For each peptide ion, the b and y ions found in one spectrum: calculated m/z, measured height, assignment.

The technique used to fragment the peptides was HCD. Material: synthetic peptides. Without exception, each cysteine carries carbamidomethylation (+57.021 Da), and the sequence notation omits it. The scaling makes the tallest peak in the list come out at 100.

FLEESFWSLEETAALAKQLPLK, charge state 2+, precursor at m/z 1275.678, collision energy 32
357.250 ... 100 y3
1611.932 ... 82 y15
1411.816 ... 57 y13
1282.773 ... 51 y12
1798.011 ... 42 y16
797.524 ... 35 y7
1153.730 ... 34 y11
981.646 ... 29 y9
1052.683 ... 29 y10
390.202 ... 28 b3
261.160 ... 27 b2
939.425 ... 27 b7
910.608 ... 25 y8
1145.602 ... 24 y20^2
726.487 ... 24 y6
606.277 ... 21 b5
147.113 ... 18 y1

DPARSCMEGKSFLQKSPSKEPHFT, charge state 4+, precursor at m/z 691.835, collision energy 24
608.291 ... 100 b16^3
755.365 ... 93 b20^3
833.402 ... 76 b22^3
868.416 ... 66 b15^2
942.468 ... 66 y8
471.738 ... 55 y8^2
515.254 ... 48 y9^2
501.246 ... 42 y4
606.656 ... 38 y16^3
267.134 ... 35 y2
911.932 ... 31 b16^2
804.369 ... 28 b14^2
816.923 ... 26 y14^2
947.371 ... 24 b8
120.066 ... 20 y1
579.301 ... 17 y10^2
1029.500 ... 13 y9
740.340 ... 11 b13^2
640.642 ... 11 b17^3
587.649 ... 9 y15^3
566.747 ... 9 b10^2
845.415 ... 8 y7
544.951 ... 8 y14^3
404.193 ... 8 y3

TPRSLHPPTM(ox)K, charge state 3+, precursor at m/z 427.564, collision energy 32
295.154 ... 100 y5^2
692.384 ... 74 b6
589.301 ... 44 y5
555.325 ... 41 b5
492.249 ... 34 y4
346.696 ... 29 b6^2
494.272 ... 10 b9^2
147.113 ... 10 y1
294.148 ... 5 y2
395.222 ... 5 b7^2
442.241 ... 4 b4
567.790 ... 4 b10^2
246.628 ... 2 y4^2
363.684 ... 2 y6^2
199.108 ... 2 b2
355.209 ... 1 b3
463.742 ... 1 y8^2

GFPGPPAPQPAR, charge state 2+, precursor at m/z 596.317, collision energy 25
494.272 ... 100 y10^2
417.235 ... 35 y8^2
736.410 ... 6 y7
890.484 ... 5 y9
833.463 ... 5 y8
568.320 ... 4 y5
987.537 ... 3 y10
445.746 ... 2 y9^2
359.171 ... 2 b4
343.209 ... 2 y3
205.097 ... 1 b2
624.314 ... 1 b7
456.224 ... 1 b5
639.357 ... 1 y6
567.806 ... 1 y11^2
849.425 ... 1 b9
302.150 ... 1 b3
175.119 ... 1 y1
368.709 ... 1 y7^2
471.267 ... 1 y4
1017.515 ... 1 b11
553.277 ... 1 b6
246.156 ... 1 y2

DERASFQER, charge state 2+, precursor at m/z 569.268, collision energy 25
511.754 ... 100 y8^2
447.233 ... 9 y7^2
175.119 ... 5 y1
963.417 ... 4 b8
737.358 ... 3 y6
666.321 ... 2 y5
401.178 ... 1 b3
834.374 ... 1 b7
579.289 ... 1 y4
245.077 ... 1 b2
706.315 ... 1 b6
559.247 ... 1 b5
432.220 ... 1 y3
304.162 ... 1 y2
472.215 ... 1 b4

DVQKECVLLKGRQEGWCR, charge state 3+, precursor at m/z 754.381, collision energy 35
895.943 ... 100 y14^2
831.422 ... 71 y13^2
959.991 ... 66 y15^2
701.872 ... 36 y11^2
175.119 ... 34 y1
215.103 ... 33 b2
751.406 ... 27 y12^2
645.330 ... 24 y10^2
578.250 ... 23 y4
1024.020 ... 22 y16^2
588.788 ... 21 y9^2
524.741 ... 16 y8^2
343.161 ... 12 b3
600.299 ... 9 b5
835.352 ... 7 y6
335.150 ... 4 y2
707.293 ... 3 y5
496.230 ... 2 y7^2
842.446 ... 2 b14^2
418.179 ... 2 y6^2
1048.474 ... 2 y8
760.329 ... 2 b6
521.229 ... 1 y3
471.256 ... 1 b4
713.895 ... 1 b12^2
1213.661 ... 1 b10

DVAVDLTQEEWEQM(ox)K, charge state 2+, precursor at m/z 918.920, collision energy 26
286.140 ... 100 b3
1224.520 ... 45 y9
1452.631 ... 44 y11
215.103 ... 31 b2
995.414 ... 29 y7
1123.472 ... 29 y8
551.249 ... 27 y4
737.329 ... 26 y5
866.371 ... 25 y6
385.208 ... 23 b4
613.319 ... 20 b6
500.235 ... 20 b5
422.207 ... 16 y3
1337.604 ... 16 y10
714.367 ... 14 b7
294.148 ... 14 y2
776.353 ... 12 y12^2
1100.511 ... 9 b10
971.468 ... 8 b9
811.872 ... 7 y13^2
147.113 ... 6 y1
842.425 ... 6 b8
1551.700 ... 5 y12
1286.590 ... 5 b11
669.306 ... 4 y10^2
612.764 ... 2 y9^2

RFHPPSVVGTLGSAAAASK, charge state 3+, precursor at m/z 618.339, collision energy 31
662.347 ... 100 y8
441.236 ... 87 b3
411.224 ... 76 b7^2
933.500 ... 60 y11
821.442 ... 50 b7
706.891 ... 46 y16^2
460.759 ... 41 b8^2
147.113 ... 38 y1
361.690 ... 37 b6^2
775.420 ... 36 y17^2
775.431 ... 36 y9
489.269 ... 32 b9^2
539.793 ... 24 b10^2
876.479 ... 22 y10
605.325 ... 19 y7
447.256 ... 17 y5
596.335 ... 16 b11^2
1032.568 ... 16 y12
518.293 ... 16 y6
388.219 ... 15 y9^2
234.145 ... 15 y2
305.182 ... 13 y3
722.373 ... 12 b6
739.399 ... 12 b15^2
304.177 ... 9 b2
376.219 ... 9 y4
624.846 ... 7 b12^2
977.532 ... 7 b9
703.881 ... 6 b14^2

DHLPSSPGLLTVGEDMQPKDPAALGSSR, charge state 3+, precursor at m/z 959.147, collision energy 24
366.177 ... 100 b3
253.093 ... 52 b2
1255.631 ... 34 y25^2
758.416 ... 13 y8
1120.073 ... 6 y22^2
1098.590 ... 5 y11
637.294 ... 4 b6
549.799 ... 4 y11^2
1312.173 ... 3 y26^2
679.348 ... 2 y13^2
1059.512 ... 2 b20^2
873.442 ... 2 y9
1163.589 ... 1 y23^2
829.894 ... 1 y16^2
986.494 ... 1 y19^2
904.452 ... 1 b9
1207.105 ... 1 y24^2
406.204 ... 1 y4
929.952 ... 1 y18^2
736.862 ... 1 y14^2
1226.649 ... 1 y12
1518.743 ... 1 b15
1001.537 ... 1 y10
1017.536 ... 1 b10
879.428 ... 1 y17^2
889.425 ... 1 b17^2
759.875 ... 1 b15^2
590.326 ... 1 y6
175.119 ... 1 y1
262.151 ... 1 y2

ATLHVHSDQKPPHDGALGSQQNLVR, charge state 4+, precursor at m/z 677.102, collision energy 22
602.308 ... 100 b17^3
629.373 ... 76 y5
564.613 ... 70 b16^3
901.485 ... 69 y8
621.315 ... 62 b18^3
501.314 ... 48 y4
650.326 ... 47 b19^3
794.913 ... 44 y15^2
693.012 ... 41 b20^3
615.662 ... 39 y17^3
735.698 ... 39 b21^3
931.469 ... 38 b18^2
773.712 ... 32 b22^3
861.421 ... 27 b8
844.464 ... 27 y7
559.291 ... 26 b10^2
175.119 ... 25 y1
845.105 ... 23 y23^3
807.411 ... 22 y22^3
757.432 ... 21 y6
274.187 ... 19 y2
422.735 ... 19 y7^2
811.407 ... 18 b23^3
656.344 ... 18 b12^2
974.985 ... 16 b19^2
724.873 ... 15 b13^2
902.958 ... 15 b17^2
521.927 ... 15 b14^3
387.271 ... 15 y3
379.219 ... 15 y6^2
846.416 ... 14 b16^2
423.235 ... 13 b4
451.246 ... 13 y8^2
431.214 ... 12 b8^2
173.092 ... 12 b2
495.244 ... 12 b9^2
1039.014 ... 12 b20^2
507.788 ... 8 y9^2
315.190 ... 7 y5^2

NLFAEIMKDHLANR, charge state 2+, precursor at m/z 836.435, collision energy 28
722.872 ... 100 y12^2
984.504 ... 96 y8
610.342 ... 65 y5
1097.588 ... 55 y9
725.369 ... 54 y6
375.203 ... 48 b3
1297.668 ... 46 y11
575.282 ... 42 b5
228.134 ... 41 b2
1226.631 ... 39 y10
853.464 ... 34 y7
175.119 ... 34 y1
1444.737 ... 31 y12
1062.529 ... 30 b9
649.338 ... 28 y11^2
360.199 ... 21 y3

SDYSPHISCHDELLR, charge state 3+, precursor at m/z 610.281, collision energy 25
688.841 ... 100 y11^2
813.888 ... 56 y13^2
732.357 ... 45 y12^2
640.314 ... 26 y10^2
203.066 ... 24 b2
366.130 ... 17 b3
515.243 ... 12 y8^2
453.162 ... 12 b4
645.357 ... 9 y5
871.402 ... 8 y14^2
571.785 ... 7 y9^2
530.330 ... 6 y4
1029.478 ... 5 y8
650.257 ... 5 b11^2
592.743 ... 4 b10^2
391.711 ... 4 y6^2
175.119 ... 3 y1
1142.562 ... 3 y9
782.416 ... 3 y6
800.357 ... 3 b7
401.287 ... 2 y3
471.727 ... 2 y7^2
714.778 ... 2 b12^2
687.273 ... 2 b6
771.320 ... 2 b13^2
1047.420 ... 1 b9
942.446 ... 1 y7
288.203 ... 1 y2
550.214 ... 1 b5
827.862 ... 1 b14^2
1279.621 ... 1 y10
887.389 ... 1 b8
524.214 ... 1 b9^2

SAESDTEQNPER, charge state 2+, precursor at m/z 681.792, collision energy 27
1075.465 ... 100 y9
401.214 ... 92 y3
159.076 ... 70 b2
515.257 ... 60 y4
288.119 ... 55 b3
643.316 ... 49 y5
873.406 ... 48 y7
988.433 ... 47 y8
772.358 ... 43 y6
1204.508 ... 30 y10
602.757 ... 28 y10^2
490.178 ... 20 b5
375.151 ... 17 b4
175.119 ... 16 y1
591.226 ... 15 b6
962.370 ... 10 b9
720.268 ... 9 b7
848.327 ... 7 b8
638.276 ... 7 y11^2
1059.422 ... 7 b10
304.162 ... 5 y2